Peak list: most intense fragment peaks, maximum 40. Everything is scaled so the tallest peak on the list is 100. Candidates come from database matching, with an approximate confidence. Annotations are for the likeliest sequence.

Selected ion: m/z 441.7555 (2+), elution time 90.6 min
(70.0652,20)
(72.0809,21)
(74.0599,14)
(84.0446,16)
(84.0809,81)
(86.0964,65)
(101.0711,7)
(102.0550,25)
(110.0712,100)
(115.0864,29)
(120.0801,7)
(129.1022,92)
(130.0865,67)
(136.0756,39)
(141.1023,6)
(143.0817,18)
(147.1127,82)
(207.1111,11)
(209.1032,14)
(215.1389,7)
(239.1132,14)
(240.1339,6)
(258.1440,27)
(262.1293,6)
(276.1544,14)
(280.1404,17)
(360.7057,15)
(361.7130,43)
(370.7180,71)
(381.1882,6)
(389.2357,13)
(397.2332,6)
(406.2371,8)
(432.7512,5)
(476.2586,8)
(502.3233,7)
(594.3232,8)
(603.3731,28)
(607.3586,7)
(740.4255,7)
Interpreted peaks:
y1 +K 147.11
y2 +E 276.15
y3 +L 389.24
y4 +L 502.32
y5 +T 603.37
y6 +H 740.43
y6++ 370.72
y7++ +A 406.24
b2 +AA 143.08
b3 +H 280.14
b4 +T 381.19
b6 +LL 607.36
y1-H2O 129.10
y1-NH3 130.09
y2-H2O 258.14
y6-H2O++ 361.71
y7-H2O++ 397.23
b3-H2O 262.13
b5-H2O 476.26
a2 115.09
p-H2O++ 432.75
internal AH 209.10
internal TL 215.14
internal HT 239.11
imm(T) 74.06
imm(E-H2O) 84.04
imm(K-NH3) 84.08
imm(L/I) 86.10
imm(E) 102.06
imm(H) 110.07
Putative peptide: AAHTLLEK (secure, 99%)
Modified residues: none | Cleavages seen: 7 of 7 | Residues the ladder does not order: none

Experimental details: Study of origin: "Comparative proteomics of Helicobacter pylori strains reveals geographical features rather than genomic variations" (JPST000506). Conditions of this sample: organism: Helicobacter pylori. Proteins were proteolysed with trypsin.